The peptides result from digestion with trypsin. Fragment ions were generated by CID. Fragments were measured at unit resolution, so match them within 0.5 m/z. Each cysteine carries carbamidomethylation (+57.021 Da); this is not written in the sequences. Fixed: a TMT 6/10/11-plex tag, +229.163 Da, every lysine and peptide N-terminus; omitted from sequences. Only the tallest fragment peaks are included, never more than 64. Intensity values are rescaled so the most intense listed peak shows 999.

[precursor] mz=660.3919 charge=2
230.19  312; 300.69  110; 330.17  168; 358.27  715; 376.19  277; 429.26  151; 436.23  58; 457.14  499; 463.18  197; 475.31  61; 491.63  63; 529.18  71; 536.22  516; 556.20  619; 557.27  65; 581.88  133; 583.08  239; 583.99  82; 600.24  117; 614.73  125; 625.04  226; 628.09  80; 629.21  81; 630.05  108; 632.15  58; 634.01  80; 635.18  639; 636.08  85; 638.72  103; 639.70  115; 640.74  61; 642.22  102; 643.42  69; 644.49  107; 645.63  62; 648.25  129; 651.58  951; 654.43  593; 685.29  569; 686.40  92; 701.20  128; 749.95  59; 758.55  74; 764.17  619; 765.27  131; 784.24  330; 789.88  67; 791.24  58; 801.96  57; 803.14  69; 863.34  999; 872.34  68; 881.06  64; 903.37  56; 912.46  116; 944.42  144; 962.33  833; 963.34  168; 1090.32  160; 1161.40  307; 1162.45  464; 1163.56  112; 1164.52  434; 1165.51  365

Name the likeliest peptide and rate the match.
QVVEVCK [confident, 99%]

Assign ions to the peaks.
330.17 -> a1, 358.27 -> b1, 376.19 -> y1, 429.26 -> a2, 457.14 -> b2, 536.22 -> y2, 556.20 -> b3, 557.27 -> b3 isotope, 635.18 -> y3, 636.08 -> y3 isotope, 651.58 -> parent-H2O 2+, 685.29 -> b4, 686.40 -> b4 isotope, 764.17 -> y4, 765.27 -> y4 isotope, 784.24 -> b5, 863.34 -> y5, 944.42 -> b6, 962.33 -> y6, 963.34 -> y6 isotope

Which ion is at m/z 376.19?
Assignment for m/z 376.19: y1, i.e. the last residue (K), charge 1+.

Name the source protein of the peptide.
Natural resistance-associated macrophage protein 2 (Slc11a2, P49282), residues 329 to 335.